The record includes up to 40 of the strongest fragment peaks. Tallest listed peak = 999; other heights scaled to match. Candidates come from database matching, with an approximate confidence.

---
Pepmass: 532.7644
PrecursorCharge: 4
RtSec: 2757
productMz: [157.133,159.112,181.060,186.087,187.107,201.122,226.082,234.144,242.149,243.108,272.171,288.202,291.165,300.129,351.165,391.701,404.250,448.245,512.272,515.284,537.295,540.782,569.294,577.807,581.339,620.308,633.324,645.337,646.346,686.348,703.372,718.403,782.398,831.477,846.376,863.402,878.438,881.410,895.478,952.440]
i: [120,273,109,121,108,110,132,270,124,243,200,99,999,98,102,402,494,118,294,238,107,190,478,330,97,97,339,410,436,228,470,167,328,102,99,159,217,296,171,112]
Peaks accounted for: {"y2 +SK": 234.144, "y3 +G": 291.165, "y4 +I": 404.250, "y6 +NQ": 646.346, "y7 +G": 703.372, "y8 +C[Carbamidomethyl]": 863.402, "b7": 895.478, "b7(2+)": 448.245, "b8(2+) +Q": 512.272, "b9(2+) +G": 540.782, "b10(2+) +G": 569.294, "b11(2+) +Q": 633.324, "y5-NH3": 515.284, "y7-NH3": 686.348, "y8-NH3": 846.376, "b7-CH4SO": 831.477, "QG internal": 186.087, "QI internal": 242.149, "NQ internal": 243.108, "GNQ internal": 300.129}
Proposed sequence: M[Oxidation]REILHVQGGQC[Carbamidomethyl]GNQIGSK
How sure: 98%
PTMs: oxidation on M1 and carbamidomethylation on C12
Mass error: -1.3 ppm
Share of listed intensity explained: 60%

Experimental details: The peptides come from proteins digested with trypsin. Instrument: Q Exactive.